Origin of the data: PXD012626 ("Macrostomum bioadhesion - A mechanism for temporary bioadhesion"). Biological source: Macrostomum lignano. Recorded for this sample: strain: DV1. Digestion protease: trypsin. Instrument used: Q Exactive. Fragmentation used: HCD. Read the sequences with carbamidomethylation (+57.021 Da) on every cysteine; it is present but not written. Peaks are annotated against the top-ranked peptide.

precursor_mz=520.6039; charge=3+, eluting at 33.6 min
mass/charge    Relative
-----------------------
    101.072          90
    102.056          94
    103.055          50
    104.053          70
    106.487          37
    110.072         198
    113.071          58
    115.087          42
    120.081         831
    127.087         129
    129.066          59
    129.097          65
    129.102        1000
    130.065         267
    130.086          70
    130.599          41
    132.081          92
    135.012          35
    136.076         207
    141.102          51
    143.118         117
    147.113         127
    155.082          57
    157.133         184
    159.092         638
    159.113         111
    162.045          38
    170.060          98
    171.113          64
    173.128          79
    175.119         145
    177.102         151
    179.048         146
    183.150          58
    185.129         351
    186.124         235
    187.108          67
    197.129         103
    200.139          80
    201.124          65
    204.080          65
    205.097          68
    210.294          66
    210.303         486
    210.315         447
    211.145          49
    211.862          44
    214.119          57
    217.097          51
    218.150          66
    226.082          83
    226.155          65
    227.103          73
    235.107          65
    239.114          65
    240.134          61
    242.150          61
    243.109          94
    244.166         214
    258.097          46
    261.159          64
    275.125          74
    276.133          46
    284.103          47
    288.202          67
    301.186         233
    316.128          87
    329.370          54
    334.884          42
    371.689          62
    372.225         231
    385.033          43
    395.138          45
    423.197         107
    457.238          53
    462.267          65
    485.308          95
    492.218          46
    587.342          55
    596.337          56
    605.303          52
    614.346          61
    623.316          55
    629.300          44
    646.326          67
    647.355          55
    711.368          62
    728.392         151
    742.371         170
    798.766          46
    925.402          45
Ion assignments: 147.113: y1 +K | 244.166: y2 +P | 301.186: y3 +G | 372.225: y4 +A | 485.308: y5 +L | 614.346: y6 +E | 728.392: y7 +N | 200.139: b2 +AK | 646.326: b6 | 129.102: y1-H2O | 130.086: y1-NH3 | 226.155: y2-H2O | 596.337: y6-H2O | 711.368: y7-NH3 | 240.134: b3-NH3 | 120.081: b3-H2O++ | 629.300: b6-NH3 | 242.150: internal LAG | 101.072: imm. Q | 102.056: imm. E | 159.092: imm. W
Rank 1: AKGFQNWNELAGPK (confident)
PTMs: none | Formula: C71H106N20O20 | Monoisotopic mass: 1558.7892 Da | Mass error: +0.4 ppm | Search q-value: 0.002 | Order not shown by the fragments: A1-K2, G3-N6